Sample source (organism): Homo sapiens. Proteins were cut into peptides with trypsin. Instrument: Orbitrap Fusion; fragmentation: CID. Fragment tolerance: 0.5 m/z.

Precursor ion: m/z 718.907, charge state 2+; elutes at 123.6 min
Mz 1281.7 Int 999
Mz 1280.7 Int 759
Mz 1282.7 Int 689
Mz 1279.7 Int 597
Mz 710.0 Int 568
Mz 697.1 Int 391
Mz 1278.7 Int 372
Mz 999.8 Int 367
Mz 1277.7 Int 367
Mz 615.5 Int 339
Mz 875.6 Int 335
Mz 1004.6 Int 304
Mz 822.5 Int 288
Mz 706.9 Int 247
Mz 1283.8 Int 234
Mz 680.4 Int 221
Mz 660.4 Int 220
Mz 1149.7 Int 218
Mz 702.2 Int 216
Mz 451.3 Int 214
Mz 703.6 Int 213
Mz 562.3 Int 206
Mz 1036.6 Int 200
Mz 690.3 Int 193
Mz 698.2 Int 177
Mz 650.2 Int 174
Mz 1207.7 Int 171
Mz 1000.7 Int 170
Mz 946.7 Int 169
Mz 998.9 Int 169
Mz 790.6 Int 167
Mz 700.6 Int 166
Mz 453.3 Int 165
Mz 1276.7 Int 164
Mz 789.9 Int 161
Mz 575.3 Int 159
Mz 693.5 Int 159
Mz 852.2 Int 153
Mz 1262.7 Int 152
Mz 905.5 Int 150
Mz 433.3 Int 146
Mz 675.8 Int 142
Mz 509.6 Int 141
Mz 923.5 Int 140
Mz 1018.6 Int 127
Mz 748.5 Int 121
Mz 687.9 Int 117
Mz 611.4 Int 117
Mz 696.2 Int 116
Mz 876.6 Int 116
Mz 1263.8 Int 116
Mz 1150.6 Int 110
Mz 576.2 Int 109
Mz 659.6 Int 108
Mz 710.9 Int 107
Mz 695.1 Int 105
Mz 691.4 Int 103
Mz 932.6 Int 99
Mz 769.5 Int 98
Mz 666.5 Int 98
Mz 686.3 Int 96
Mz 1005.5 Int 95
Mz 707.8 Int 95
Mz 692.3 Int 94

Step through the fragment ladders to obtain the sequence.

Converting the precursor at m/z 718.907 (2+) to neutral mass gives 1435.799 Da.

y series | from C-terminus | start H2O + H+ (19.018):
y? 615.5: +596.5 = residues not identified by this step
y? 875.6: +260.1 = a gap consistent with E + M, or F + L/I, or L/I + M(+15.99), or P + Y
y? 1004.6: +129.0 = E
Subtract the last y ion from the whole peptide (MH+): 432.2 = Q with the terminal +304.21

Take a proton (1.007) as the start and read the b series from the N-terminus:
b1 433.3: +432.3 = Q with the terminal +304.21
b2 562.3: +129.0 = E
b3 693.5: +131.2 = M
b4 822.5: +129.0 = E
b5 923.5: +101.0 = T
b6 1036.6: +113.1 = L/I
b7 1149.7: +113.1 = L/I
b8 1262.7: +113.0 = L/I
Going from the last b ion to the whole peptide (MH+ minus water): 156.1 = R

The peptide in the match is [TMTpro]-QEMETILLR, at 1435.803 Da by calculation. Telling L from I takes more than these masses.

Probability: 99%
Annotation:
* 615.5 = y5
* 875.6 = y7
* 1004.6 = y8
* 433.3 = b1
* 562.3 = b2
* 693.5 = b3
* 822.5 = b4
* 923.5 = b5
* 1036.6 = b6
* 1149.7 = b7
* 1262.7 = b8
* 905.5 = b5-H2O
* 1018.6 = b6-H2O
* 710.0 = prec-H2O^2
* 876.6 = y7+i
* 1005.5 = y8+i
* 1150.6 = b7+i
* 1263.8 = b8+i